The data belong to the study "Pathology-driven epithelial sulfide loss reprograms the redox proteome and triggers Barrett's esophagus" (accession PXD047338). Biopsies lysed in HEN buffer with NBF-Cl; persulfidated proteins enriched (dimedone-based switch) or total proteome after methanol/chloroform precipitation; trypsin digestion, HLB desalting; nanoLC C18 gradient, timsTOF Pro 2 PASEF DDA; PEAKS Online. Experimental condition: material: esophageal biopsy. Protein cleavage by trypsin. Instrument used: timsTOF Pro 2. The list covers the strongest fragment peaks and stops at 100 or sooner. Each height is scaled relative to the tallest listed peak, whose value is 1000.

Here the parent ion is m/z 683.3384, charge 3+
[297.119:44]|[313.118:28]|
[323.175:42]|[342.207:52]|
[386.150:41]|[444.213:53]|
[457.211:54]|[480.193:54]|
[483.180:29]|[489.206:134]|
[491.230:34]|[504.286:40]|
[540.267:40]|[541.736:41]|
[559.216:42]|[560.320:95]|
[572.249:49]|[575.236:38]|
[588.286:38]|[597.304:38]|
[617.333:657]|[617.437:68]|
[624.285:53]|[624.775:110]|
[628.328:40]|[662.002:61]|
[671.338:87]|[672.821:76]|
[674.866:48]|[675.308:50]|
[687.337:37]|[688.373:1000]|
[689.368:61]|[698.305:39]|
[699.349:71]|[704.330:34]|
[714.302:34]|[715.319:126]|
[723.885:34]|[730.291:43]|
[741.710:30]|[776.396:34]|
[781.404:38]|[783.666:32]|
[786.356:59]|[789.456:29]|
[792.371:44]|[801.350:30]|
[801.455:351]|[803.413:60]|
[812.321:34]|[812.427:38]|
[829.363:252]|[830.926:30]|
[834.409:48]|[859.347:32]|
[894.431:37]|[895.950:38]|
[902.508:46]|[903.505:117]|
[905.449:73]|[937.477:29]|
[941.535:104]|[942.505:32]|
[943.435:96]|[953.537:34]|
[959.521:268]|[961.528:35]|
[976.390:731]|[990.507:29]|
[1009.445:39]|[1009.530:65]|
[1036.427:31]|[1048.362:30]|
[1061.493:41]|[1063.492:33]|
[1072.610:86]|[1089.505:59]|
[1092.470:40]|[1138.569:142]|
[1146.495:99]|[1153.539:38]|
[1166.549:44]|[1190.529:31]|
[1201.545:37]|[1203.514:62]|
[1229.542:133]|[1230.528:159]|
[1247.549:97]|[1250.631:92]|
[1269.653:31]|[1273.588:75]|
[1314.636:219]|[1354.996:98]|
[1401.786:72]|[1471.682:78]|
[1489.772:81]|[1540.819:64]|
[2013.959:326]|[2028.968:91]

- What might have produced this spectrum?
  (-17.03)-QQGFDRNM(+15.99)LGTLAGANSLR [very strong]

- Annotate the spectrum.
  560.320 y5
617.333 y6
688.373 y7
801.455 y8
902.508 y9
959.521 y10
1072.610 y11
1489.772 y14
297.119 b3
559.216 b5
715.319 b6
829.363 b7
976.390 b8
1146.495 b10
1247.549 b11
624.285 b11++
671.338 y7-NH3
941.535 y10-H2O
942.505 y10-NH3
1540.819 y15-CH4SO
895.950 y17-H2O++
812.321 b7-NH3
480.193 b8-NH3++
1229.542 b11-H2O
1230.528 b11-NH3
1471.682 b14-NH3
662.002 p-CH4SO+++

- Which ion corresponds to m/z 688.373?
  The identity of the m/z 688.373 peak is y7: the last 7 residues (AGANSLR), charge 1+.

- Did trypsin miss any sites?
  1; cleavage was missed after R6.